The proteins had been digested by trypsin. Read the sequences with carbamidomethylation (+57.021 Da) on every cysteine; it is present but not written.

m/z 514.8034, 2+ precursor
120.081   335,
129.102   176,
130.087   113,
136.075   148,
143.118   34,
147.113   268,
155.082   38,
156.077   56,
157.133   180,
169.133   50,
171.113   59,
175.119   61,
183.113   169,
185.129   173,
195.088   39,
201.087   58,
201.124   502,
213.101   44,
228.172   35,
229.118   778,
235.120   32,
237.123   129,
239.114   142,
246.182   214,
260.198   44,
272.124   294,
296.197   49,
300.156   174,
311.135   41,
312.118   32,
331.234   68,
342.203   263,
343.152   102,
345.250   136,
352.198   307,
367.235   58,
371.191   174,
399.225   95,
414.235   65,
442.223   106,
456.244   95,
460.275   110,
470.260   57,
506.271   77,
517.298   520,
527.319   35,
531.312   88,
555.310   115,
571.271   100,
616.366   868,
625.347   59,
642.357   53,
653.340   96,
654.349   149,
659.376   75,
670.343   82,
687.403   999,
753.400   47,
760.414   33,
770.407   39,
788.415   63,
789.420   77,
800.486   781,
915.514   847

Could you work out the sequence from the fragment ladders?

Precursor at m/z 514.8034 and 2+, hence neutral mass 1027.592 Da.

y series read C-terminus first; origin at water plus a proton (19.018):
y1 147.113: +128.095 = K
y2 246.182: +99.069 = V
y3 345.250: +99.068 = V
y4 460.275: +115.025 = D
y5 517.298: +57.023 = G
y6 616.366: +99.068 = V
y7 687.403: +71.037 = A
y8 800.486: +113.083 = L/I
y9 915.514: +115.028 = D
What remains between the final y ion and the whole peptide (MH+)? 113.09 = L/I

b ions, from the N-terminus, starting at a proton (1.007):
b2 229.118: +228.111 = possibly D + L/I, or E + V, or M + P
b3 342.203: +113.085 = L/I

With a calculated mass of 1027.591 Da, IDLAVGDVVK is the matched peptide. The masses do not tell L from I, so that choice is not read from the ladders.

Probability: 0.99
Peak annotations: 129.102 -> y1-H2O, 130.087 -> y1-NH3, 143.118 -> AV-CO internal, 147.113 -> y1, 157.133 -> LA-CO internal, 171.113 -> AV internal, 185.129 -> LA internal, 201.124 -> a2, 228.172 -> y2-H2O, 229.118 -> b2, 246.182 -> y2, 272.124 -> VGD internal, 300.156 -> DLA internal, 342.203 -> b3, 345.250 -> y3, 371.191 -> VGDV internal, 399.225 -> DLAV internal, 460.275 -> y4, 517.298 -> y5, 616.366 -> y6, 687.403 -> y7, 800.486 -> y8, 915.514 -> y9
Another precursor seems to contribute: THLPGFVEQAEALK, 3+, precursor 513.94. Ions: 239.114 -> b2, 260.198 -> y2, 331.234 -> y3, 352.198 -> b3, 506.271 -> b5, 531.312 -> y5, 653.340 -> b6, 659.376 -> y6, 788.415 -> y7